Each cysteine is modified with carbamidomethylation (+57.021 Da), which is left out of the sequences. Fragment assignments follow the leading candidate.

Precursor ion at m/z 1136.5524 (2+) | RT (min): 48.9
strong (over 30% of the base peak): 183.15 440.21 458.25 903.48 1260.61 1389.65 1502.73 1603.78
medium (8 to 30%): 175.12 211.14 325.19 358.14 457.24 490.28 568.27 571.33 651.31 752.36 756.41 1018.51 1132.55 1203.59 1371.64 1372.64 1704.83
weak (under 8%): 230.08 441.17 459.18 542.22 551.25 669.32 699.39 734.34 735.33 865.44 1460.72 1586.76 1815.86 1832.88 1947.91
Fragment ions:
175.12  y1
458.25  y3
571.33  y4
699.39  y5
756.41  y6
903.48  y7
1018.51  y8
1132.55  y9
1203.59  y10
1260.61  y11
1389.65  y12
1502.73  y13
1603.78  y14
1704.83  y15
1832.88  y16
1947.91  y17
211.14  b2
325.19  b3
440.21  b4
568.27  b5
669.32  b6
1371.64  y12-H2O
1372.64  y12-NH3
1586.76  y14-NH3
1815.86  y16-NH3
551.25  b5-NH3
651.31  b6-H2O
752.36  b7-H2O
865.44  b8-H2O
183.15  a2
230.08  int(ND)
358.14  int(NDQ)
459.18  int(NDQT)
Possible peptides: {"PINDQTTLEGANDFGQLPWR": "99%"}
Modifications: none; Calculated monoisotopic mass: 2271.0920 Da; Share of listed intensity explained: 93%; Cleavages seen: 17 of 19; Neutral mass: 2271.090 Da; Residues whose order the peaks leave open: P1-I2, P18-W19

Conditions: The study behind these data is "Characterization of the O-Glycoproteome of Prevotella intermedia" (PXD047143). The biological material was derived from Prevotella intermedia ATCC 25611 = DSM 20706. Conditions of this sample: strain: ATCC 25611. Protein digestion was performed with trypsin. Run on Orbitrap Fusion Lumos.